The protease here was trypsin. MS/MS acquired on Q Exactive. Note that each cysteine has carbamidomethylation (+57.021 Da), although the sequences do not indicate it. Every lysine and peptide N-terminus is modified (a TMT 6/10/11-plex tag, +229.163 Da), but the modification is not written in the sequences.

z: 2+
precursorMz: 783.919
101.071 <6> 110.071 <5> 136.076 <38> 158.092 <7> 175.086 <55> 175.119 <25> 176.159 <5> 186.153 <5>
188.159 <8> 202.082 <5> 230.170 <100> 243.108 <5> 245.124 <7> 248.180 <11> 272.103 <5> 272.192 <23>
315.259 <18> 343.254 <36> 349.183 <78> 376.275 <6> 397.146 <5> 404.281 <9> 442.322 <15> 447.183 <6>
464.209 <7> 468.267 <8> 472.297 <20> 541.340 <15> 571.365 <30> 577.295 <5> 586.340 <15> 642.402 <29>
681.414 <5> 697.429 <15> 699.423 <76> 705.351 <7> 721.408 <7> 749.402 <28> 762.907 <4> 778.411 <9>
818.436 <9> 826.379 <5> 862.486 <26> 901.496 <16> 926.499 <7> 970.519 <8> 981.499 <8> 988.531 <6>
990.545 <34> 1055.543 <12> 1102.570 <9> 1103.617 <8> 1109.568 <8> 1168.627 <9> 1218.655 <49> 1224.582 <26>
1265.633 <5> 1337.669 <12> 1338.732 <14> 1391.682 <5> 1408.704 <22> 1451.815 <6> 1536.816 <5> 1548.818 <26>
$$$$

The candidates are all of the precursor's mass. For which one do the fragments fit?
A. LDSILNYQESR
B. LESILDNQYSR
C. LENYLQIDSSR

Candidate C. Matched fragment ions of the b and y series: 4 for A, 4 for B and 15 for C.

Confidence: confident, 99%
Interpreted peaks: 101.071 imm. Q | 136.076 imm. Y | 158.092 y1-17 | 175.119 y1 | 230.170 cleaved tag | 245.124 y2-17 | 315.259 a1 | 343.254 b1 | 349.183 y3 | 447.183 y4-17 | 464.209 y4 | 472.297 b2 | 577.295 y5 | 586.340 b3 | 705.351 y6 | 721.408 a4 | 749.402 b4 | 818.436 y7 | 862.486 b5 | 981.499 y8 | 990.545 b6 | 1218.655 b8 | 1224.582 y10